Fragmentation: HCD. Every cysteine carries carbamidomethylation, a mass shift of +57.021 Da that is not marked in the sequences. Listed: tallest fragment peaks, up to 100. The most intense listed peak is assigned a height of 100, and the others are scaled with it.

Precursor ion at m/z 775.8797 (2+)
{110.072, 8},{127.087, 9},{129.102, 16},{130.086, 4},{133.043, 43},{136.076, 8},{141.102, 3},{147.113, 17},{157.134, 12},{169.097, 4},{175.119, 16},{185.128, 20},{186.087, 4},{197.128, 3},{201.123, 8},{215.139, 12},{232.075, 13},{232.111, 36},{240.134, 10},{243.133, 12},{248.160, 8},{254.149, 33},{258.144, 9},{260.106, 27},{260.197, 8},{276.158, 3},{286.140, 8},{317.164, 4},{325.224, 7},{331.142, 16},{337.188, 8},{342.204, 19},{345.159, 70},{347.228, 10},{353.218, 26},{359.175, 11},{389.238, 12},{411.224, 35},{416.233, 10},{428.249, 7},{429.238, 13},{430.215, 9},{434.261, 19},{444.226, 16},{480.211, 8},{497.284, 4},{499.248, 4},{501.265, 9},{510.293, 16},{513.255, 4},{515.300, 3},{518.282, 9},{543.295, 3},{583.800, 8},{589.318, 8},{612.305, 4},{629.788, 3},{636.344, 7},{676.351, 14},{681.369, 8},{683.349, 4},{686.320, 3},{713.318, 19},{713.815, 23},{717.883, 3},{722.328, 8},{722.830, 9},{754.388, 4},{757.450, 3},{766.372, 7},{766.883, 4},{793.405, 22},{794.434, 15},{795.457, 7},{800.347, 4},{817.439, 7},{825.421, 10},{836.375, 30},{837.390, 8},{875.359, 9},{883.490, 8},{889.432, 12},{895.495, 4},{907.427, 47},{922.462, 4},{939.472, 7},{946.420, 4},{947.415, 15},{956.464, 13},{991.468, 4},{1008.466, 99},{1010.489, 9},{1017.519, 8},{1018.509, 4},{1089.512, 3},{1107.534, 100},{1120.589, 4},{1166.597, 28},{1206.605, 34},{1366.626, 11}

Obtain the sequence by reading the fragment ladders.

Given a precursor m/z of 775.8797 and a charge of 2+, the neutral mass equals 1549.745 Da.

For the y series, read from the C-terminus and start from water plus a proton (19.018):
y1 147.113: +128.095 = K
y2 276.158: +129.045 = E
y3 389.238: +113.080 = L/I
y4 518.282: +129.044 = E
y5 589.318: +71.036 = A
y6 676.351: +87.033 = S
y7 836.375: +160.024 = C(+57.02)
y9 1008.466: +172.091 = a gap that could be A + T
y10 1107.534: +99.068 = V
y11 1206.605: +99.071 = V
y12 1366.626: +160.021 = C(+57.02)
From the last y ion to the whole peptide (MH+): 184.13 = a gap that could be A + L/I

b ladder (N-terminus first), start = proton (1.007):
b2 185.128: +184.121 = a gap that could be A + L/I
b3 345.159: +160.031 = C(+57.02)
b4 444.226: +99.067 = V
b5 543.295: +99.069 = V

So far the sequence reads <184.121>CVV<172.091>CSAELEK, with masses in place of the unread parts. Any L could be I.

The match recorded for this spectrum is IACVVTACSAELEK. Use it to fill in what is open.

184.121 = IA (calculated 184.121)
172.091 = TA (calculated 172.085)
Total: 1549.748 Da calculated, 1549.745 Da from the precursor.

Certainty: almost certain, 99%
Ions assigned: [(129.102, "y1-18"), (130.086, "y1-17"), (133.043, "immonium C(cam)"), (147.113, "y1"), (157.134, "a2"), (185.128, "b2"), (258.144, "y2-18"), (276.158, "y2"), (317.164, "a3"), (331.142, "int(ACV)"), (345.159, "b3"), (359.175, "int(CVV)"), (389.238, "y3"), (416.233, "a4"), (430.215, "int(ACVV)"), (444.226, "b4"), (515.300, "a5"), (518.282, "y4"), (543.295, "b5"), (589.318, "y5"), (676.351, "y6"), (766.883, "precursor-18^2+"), (836.375, "y7"), (1008.466, "y9"), (1107.534, "y10"), (1206.605, "y11"), (1366.626, "y12")]